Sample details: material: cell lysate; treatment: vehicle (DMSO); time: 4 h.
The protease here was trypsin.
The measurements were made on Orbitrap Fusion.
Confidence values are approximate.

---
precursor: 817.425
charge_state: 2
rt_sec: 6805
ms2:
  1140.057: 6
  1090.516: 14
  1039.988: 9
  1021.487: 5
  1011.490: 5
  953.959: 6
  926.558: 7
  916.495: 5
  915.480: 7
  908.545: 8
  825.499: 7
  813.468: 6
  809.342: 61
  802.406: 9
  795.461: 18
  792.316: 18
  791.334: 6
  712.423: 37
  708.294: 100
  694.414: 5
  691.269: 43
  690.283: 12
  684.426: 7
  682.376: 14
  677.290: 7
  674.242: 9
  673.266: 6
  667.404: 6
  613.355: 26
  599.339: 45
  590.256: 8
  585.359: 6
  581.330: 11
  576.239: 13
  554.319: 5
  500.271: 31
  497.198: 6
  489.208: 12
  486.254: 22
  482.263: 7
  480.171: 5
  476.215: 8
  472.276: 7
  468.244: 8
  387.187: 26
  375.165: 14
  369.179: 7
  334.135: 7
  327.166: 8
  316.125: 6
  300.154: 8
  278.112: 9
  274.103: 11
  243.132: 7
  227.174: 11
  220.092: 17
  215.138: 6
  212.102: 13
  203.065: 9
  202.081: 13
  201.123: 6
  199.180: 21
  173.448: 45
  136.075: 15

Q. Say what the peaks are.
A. 136.08 Imm-Y | 199.18 a2 | 201.12 internal-IS | 202.08 y2-H2O | 203.07 y2-NH3 | 212.10 internal-PN | 215.14 internal-LT | 220.09 y2 | 227.17 b2 | 243.13 internal-EI | 274.10 internal-SGE | 278.11 internal-NY | 300.15 internal-GEI | 316.13 y3-H2O | 334.14 y3 | 375.17 internal-PNY | 387.19 internal-ISGE | 472.28 a5 | 476.22 internal-TPNY | 480.17 y4-NH3 | 482.26 b5-H2O | 489.21 internal-PNYN | 497.20 y4 | 500.27 b5 | 576.24 internal-PNYNS | 585.36 a6 | 613.36 b6 | 684.43 a7 | 690.28 y6-H2O | 691.27 y6-NH3 | 694.41 b7-H2O | 708.29 y6 | 712.42 b7 | 791.33 y7-H2O | 792.32 y7-NH3 | 809.34 y7 | 825.50 b8 | 908.55 b9-H2O | 926.56 b9 | 1021.49 y9

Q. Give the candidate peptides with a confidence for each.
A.
1) IISGEIVLTPNYNSN [0.99]

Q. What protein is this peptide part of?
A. BMP family ABC transporter substrate-binding protein (ABID13_001328, A0A3E2VHB8, Enterocloster citroniae), residues 340 to 354 (other genes whose proteins hold it: 1).

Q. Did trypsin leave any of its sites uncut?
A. There are none.

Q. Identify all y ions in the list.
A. y2, y3, y4, y6, y7 and y9.

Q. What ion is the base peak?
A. The ion at m/z 708.294 is y6, corresponding to the last 6 residues (PNYNSN), charge 1+.